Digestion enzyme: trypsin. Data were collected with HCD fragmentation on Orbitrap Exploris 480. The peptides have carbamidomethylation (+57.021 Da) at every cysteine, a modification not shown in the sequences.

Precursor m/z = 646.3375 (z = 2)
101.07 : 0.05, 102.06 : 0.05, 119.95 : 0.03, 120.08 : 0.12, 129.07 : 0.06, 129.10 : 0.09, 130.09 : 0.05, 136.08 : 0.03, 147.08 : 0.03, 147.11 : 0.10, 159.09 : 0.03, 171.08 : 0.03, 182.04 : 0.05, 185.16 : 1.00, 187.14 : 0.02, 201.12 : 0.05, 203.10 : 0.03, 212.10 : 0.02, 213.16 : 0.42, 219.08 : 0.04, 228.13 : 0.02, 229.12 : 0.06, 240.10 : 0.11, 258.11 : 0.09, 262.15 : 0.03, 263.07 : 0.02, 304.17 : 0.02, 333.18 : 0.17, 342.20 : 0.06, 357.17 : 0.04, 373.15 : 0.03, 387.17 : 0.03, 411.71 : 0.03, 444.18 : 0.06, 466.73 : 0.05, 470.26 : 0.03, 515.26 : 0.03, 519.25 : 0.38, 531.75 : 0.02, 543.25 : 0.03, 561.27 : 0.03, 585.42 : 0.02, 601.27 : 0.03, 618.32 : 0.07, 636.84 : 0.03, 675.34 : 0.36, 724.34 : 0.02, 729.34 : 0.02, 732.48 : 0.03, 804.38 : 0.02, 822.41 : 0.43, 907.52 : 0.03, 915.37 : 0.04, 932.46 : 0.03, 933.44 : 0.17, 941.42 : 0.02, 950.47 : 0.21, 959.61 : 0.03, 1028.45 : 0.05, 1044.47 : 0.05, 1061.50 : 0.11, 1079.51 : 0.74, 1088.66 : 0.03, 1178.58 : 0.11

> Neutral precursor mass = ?
Computed: 1290.660 Da. Method: (m/z − 1.00728) × 2.

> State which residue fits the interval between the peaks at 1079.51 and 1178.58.
The two peaks differ by 99.07; this matches valine (V), residue mass 99.07.

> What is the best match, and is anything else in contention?
LVEQFGVWGEK
Match probability: 99%

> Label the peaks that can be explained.
147.11 → y1
333.18 → y3
519.25 → y4
618.32 → y5
675.34 → y6
822.41 → y7
411.71 → y7^2
950.47 → y8
1079.51 → y9
1178.58 → y10
213.16 → b2
342.20 → b3
470.26 → b4
129.10 → y1-18
130.09 → y1-17
932.46 → y8-18
933.44 → y8-17
466.73 → y8-18^2
1061.50 → y9-18
531.75 → y9-17^2
185.16 → a2
201.12 → int(VE-28)
229.12 → int(VE)
240.10 → int(EQ-18)
258.11 → int(EQ)
304.17 → int(FGV)
357.17 → int(VEQ)
373.15 → int(WGE)
101.07 → imm(Q)
102.06 → imm(E)
120.08 → imm(F)
159.09 → imm(W)

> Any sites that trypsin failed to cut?
Missed sites: 0.

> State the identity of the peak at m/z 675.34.
The peak at m/z 675.34 is the ion y6, which here means the last 6 residues (GVWGEK), charge 1+.

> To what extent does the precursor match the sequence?
m/z (calc) = 646.3377; error = -0.3 ppm.